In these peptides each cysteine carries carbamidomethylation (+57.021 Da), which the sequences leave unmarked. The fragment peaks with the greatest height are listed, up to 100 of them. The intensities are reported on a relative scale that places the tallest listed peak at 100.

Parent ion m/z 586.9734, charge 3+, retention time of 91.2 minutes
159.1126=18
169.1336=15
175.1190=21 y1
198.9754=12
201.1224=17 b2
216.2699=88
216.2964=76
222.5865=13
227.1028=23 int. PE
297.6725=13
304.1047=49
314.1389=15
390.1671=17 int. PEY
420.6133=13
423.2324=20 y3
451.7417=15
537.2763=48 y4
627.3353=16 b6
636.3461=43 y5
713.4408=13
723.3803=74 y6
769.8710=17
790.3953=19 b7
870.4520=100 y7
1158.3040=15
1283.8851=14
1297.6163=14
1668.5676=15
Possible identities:
#1 ISLSPEYVFSVNTFR [99%]
PTMs: none; Precursor error: -0.3 ppm; Matched intensity: 49%; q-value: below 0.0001

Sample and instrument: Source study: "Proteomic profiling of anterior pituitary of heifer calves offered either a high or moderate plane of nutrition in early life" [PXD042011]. Origin (species): Bos taurus. Sample details: material: anterior pituitary; time: 21 weeks of age. enzyme=trypsin. The peptide ions were fragmented by HCD; the mass spectrometer was Q Exactive HF.